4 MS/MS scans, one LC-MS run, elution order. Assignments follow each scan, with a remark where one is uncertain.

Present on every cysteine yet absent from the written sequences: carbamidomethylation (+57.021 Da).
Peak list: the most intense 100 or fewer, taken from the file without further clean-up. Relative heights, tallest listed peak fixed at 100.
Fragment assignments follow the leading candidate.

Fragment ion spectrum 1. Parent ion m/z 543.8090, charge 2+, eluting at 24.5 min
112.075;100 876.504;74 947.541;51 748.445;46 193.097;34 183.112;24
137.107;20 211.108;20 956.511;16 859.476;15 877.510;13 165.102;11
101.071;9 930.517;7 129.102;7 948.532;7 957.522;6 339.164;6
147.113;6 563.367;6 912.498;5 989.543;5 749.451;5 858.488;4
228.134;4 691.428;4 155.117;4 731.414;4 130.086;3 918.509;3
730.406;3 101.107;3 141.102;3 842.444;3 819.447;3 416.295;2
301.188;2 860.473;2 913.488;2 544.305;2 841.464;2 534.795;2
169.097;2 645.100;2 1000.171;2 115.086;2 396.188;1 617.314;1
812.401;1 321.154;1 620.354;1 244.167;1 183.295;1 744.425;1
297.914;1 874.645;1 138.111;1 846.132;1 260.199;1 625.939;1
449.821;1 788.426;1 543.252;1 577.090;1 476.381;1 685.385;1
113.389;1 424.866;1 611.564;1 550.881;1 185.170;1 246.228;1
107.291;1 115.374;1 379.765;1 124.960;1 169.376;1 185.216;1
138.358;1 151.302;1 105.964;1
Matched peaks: y1 (147.113), y2 (260.199), y3 (416.295), y4 (563.367), y5 (691.428), y6 (748.445), y7 (876.504), y8 (947.541), b2 (211.108), b3 (339.164), b4 (396.188), y1-H2O (129.102), y1-NH3 (130.086), y6-NH3 (731.414), y7-NH3 (859.476), y8-NH3 (930.517), b2-H2O (193.097), b3-H2O (321.154), a1 (112.075), a2 (183.112), p-H2O^2+ (534.795), immonium Q (101.071), immonium K (101.107), y6 iso1 (749.451), y7-NH3 iso1 (860.473), y7 iso1 (877.510)
Candidate peptides:
1) [Acetyl]-PAQGQFRIK | confident, 99%

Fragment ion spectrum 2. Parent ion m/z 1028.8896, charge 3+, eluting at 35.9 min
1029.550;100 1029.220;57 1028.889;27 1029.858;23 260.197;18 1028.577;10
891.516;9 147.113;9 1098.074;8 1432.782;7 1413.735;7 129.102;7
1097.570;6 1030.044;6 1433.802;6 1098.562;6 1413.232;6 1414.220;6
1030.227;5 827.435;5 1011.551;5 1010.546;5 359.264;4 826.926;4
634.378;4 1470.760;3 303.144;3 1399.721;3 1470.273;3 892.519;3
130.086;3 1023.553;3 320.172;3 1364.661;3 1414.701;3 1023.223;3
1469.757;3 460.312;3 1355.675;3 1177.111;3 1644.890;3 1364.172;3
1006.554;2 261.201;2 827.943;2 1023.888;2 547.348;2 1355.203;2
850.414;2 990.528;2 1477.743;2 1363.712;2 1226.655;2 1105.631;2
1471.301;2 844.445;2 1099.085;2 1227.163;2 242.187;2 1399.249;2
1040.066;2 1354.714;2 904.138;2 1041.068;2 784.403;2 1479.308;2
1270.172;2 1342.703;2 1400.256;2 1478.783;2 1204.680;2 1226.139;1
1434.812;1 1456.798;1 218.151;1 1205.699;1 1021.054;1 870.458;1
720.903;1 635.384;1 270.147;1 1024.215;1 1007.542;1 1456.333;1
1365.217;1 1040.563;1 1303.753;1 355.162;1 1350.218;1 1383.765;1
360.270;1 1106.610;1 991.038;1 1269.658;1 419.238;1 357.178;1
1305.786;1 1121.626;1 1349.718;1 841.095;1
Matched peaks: y1 (147.113), y2 (260.197), y3 (359.264), y4 (460.312), y5 (547.348), y6 (634.378), y9 (891.516), y10 (1006.554), y11 (1105.631), y12 (1204.680), y13 (1303.753), y14 (1432.782), y16 (1644.890), b2 (320.172), b3 (419.238), b6 (844.445), b12^2+ (720.903), b14^2+ (826.926), b17^2+ (990.528), b18^2+ (1040.066), b19^2+ (1097.570), b22^2+ (1226.139), b23^2+ (1269.658), b25^2+ (1363.712), b26^2+ (1413.232), b27^2+ (1469.757), y1-H2O (129.102), y1-NH3 (130.086), y2-H2O (242.187), b2-NH3 (303.144), b25-H2O^2+ (1354.714), p-NH3^3+ (1023.223), p^3+ (1028.889), y2 iso1 (261.201), y3 iso1 (360.270), y6 iso1 (635.384), b14^2+ iso1 (827.435), b14^2+ iso2 (827.943), y9 iso1 (892.519), b17^2+ iso1 (991.038), p-NH3^3+ iso1 (1023.553), p-NH3^3+ iso2 (1023.888), p-NH3^3+ iso3 (1024.215), p^3+ iso1 (1029.220), p^3+ iso2 (1029.550), b18^2+ iso1 (1040.563), b18^2+ iso2 (1041.068), b19^2+ iso1 (1098.074), b26^2+ iso1 (1413.735)
Candidate peptides:
1) YRVVYYPTRGGKPDEVVVDGTVSSTVLK | confident, 99%

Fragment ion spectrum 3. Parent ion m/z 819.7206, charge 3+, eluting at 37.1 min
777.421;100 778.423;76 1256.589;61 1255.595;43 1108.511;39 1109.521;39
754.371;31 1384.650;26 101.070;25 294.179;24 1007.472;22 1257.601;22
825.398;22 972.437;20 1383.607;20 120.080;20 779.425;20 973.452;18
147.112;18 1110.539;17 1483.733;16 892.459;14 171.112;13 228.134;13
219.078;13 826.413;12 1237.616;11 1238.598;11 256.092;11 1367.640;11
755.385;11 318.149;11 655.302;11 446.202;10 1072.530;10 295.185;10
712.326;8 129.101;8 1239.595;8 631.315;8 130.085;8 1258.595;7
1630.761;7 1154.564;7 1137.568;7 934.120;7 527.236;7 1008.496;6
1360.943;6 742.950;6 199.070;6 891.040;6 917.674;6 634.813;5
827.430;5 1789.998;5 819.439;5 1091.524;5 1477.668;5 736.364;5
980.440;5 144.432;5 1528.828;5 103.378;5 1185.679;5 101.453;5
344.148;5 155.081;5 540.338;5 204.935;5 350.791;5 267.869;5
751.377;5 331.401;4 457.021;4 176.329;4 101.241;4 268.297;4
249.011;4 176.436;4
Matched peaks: y1 (147.112), y2 (294.179), y6 (777.421), y7 (892.459), y8 (1007.472), y9 (1108.511), y10 (1255.595), y11 (1384.650), b2 (171.112), y1-H2O (129.101), y1-NH3 (130.085), b6-H2O (527.236), b7-H2O (655.302), b8-H2O (754.371), b9-H2O (825.398), QV internal (228.134), PRTEF internal (631.315), immonium Q (101.070), immonium F (120.080), y2 iso1 (295.185), y6 iso1 (778.423), y6 iso2 (779.425), y9 iso1 (1109.521), y10 iso1 (1256.589), y10 iso2 (1257.601), y10 iso3 (1258.595)
Candidate peptides:
1) IGTDGTQVAMVQ[Deamidated]FTDDPRTEFK | leaning, 80%
2) IGTDGTQVAMVQFTDDPRTEFK via the M+1 peak | doubtful, 10%

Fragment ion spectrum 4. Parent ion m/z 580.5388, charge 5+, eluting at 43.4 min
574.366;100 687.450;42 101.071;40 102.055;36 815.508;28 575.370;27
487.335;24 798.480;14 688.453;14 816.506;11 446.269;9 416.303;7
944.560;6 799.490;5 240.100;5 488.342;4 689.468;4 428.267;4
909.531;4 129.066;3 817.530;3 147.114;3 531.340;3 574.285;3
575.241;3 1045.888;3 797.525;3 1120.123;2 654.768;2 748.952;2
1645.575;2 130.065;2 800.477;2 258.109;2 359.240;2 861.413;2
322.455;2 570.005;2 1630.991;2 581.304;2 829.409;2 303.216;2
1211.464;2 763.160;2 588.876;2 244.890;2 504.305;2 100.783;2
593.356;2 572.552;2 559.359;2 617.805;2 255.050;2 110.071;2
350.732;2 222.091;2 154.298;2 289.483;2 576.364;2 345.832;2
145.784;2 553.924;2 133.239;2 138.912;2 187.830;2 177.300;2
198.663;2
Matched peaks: y1 (147.114), y2 (303.216), y3 (416.303), y4 (487.335), y5 (574.366), y6 (687.450), y7 (815.508), b7 (944.560), y7-NH3 (798.480), EQ-H2O internal (240.100), EQ internal (258.109), immonium Q (101.071), immonium E (102.055), y4 iso1 (488.342), y5 iso1 (575.370), y6 iso1 (688.453), y7-NH3 iso1 (799.490), y7 iso1 (816.506)
Candidate peptides:
1) IRERIIYIREQWANLEQLSAIRK | fairly confident, 90%

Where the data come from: Biological source: Homo sapiens. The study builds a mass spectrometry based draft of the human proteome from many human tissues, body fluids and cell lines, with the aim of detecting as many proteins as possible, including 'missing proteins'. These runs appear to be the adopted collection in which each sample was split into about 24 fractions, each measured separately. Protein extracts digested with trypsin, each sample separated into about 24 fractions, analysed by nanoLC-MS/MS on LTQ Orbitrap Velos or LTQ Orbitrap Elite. The enzyme used for digestion was trypsin. Frag. method: HCD.